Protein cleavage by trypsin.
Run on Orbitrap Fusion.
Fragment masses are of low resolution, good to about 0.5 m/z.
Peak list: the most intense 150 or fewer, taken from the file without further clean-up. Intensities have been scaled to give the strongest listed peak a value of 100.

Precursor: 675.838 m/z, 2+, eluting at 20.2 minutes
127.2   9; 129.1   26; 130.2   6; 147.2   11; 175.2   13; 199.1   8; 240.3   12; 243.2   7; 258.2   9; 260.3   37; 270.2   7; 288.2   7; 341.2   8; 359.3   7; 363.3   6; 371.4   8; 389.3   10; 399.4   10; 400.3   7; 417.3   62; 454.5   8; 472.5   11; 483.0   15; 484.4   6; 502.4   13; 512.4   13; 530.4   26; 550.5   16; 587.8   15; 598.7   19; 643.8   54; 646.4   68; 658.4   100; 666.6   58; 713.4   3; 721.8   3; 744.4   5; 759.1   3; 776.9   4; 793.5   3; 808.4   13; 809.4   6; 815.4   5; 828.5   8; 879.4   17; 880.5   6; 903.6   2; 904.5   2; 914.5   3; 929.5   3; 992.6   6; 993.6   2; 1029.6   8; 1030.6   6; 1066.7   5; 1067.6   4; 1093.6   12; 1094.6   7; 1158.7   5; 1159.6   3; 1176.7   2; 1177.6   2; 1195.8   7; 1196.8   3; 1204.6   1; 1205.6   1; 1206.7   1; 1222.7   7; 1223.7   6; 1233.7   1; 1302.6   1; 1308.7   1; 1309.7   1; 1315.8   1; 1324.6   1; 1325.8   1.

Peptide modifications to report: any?
Yes. The peptide carries the following: oxidation on M11.

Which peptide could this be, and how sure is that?
- KETLALGDSNM[Oxidation]R [99%]

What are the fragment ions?
666.6 [precursor-18^2]; 879.4 [y8]; 175.2 [y1]; 808.4 [y7]; 240.3 [b2-18]; 1093.6 [y10]; 472.5 [b4]; 258.2 [b2]; 341.2 [b3-18]; 1029.6 [b10]; 828.5 [b8]; 1094.6 [y10 M+1]; 359.3 [b3]; 1222.7 [y11]; 809.4 [y7 M+1]; 1223.7 [y11 M+1]; 992.6 [y9]; 880.5 [y8 M+1]; 1030.6 [b10 M+1]; 1158.7 [b11-18]; 713.4 [b7]; 993.6 [y9 M+1]; 1176.7 [b11]; 1205.6 [y11-17]; 1204.6 [y11-18]; 1206.7 [y11-17 M+1]